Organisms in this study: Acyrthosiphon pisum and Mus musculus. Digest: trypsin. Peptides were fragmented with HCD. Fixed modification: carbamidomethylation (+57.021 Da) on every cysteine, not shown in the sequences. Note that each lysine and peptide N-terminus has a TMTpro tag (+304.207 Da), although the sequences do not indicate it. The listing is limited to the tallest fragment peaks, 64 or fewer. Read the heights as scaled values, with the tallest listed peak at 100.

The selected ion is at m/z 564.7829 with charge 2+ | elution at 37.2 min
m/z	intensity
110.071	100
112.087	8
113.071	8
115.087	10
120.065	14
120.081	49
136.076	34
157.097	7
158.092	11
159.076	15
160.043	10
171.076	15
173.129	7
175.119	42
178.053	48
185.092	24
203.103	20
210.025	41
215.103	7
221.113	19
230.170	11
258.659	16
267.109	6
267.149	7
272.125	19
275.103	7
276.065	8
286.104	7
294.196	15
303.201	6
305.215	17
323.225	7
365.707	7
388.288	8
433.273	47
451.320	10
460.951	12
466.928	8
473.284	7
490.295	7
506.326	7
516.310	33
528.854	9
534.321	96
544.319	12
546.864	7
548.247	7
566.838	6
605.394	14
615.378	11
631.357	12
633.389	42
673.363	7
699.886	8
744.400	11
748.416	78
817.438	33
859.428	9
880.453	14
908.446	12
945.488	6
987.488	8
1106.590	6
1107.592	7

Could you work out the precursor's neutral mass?
1127.551 Da, calculated as (m/z − 1.00728) × 2.

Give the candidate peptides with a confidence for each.
QTVDCTT - 99%

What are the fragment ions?
120.065 -> y1 | 203.103 -> y2-H2O | 221.113 -> y2 | 305.215 -> tag ion | 433.273 -> b1 | 506.326 -> a2 | 516.310 -> b2-H2O | 534.321 -> b2 | 605.394 -> a3 | 615.378 -> b3-H2O | 633.389 -> b3 | 748.416 -> b4 | 880.453 -> a5 | 908.446 -> b5

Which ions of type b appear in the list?
b1, b2, b3, b4 and b5.

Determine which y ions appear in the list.
y1 and y2.

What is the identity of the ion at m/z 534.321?
m/z: 534.321 | Ion: b2 | Description: the first 2 residues (QT), charge 1+

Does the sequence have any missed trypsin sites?
Count: 0.